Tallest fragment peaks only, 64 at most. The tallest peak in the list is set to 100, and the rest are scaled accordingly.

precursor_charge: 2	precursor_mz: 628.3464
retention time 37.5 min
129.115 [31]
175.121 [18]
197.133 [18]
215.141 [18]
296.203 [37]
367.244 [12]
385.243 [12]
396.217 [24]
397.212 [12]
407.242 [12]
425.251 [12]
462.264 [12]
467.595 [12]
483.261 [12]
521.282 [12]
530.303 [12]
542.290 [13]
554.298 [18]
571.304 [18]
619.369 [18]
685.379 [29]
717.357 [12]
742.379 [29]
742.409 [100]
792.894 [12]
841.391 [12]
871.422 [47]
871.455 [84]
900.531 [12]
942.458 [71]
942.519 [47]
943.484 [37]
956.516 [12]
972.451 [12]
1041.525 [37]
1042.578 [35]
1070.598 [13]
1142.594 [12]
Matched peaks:
175.121 y1
685.379 y6
742.409 y7
871.455 y8
942.458 y9
1041.525 y10
521.282 y10^2
1142.594 y11
215.141 b2
385.243 b4
571.304 b6
554.298 y4-NH3
197.133 b2-H2O
296.203 b3-H2O
367.244 b4-H2O
129.115 immonium R
Putative peptide: LTVAEGGGPWLR
Estimated probability: 99%
Modifications: none
Calculated monoisotopic mass: 1254.6721 Da
Explained intensity: 56%
Stretches of unproven order: G7-L11

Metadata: The study's record names Arabidopsis thaliana and Zea mays. The proteins had been digested by trypsin. The peptides were measured on TripleTOF 5600.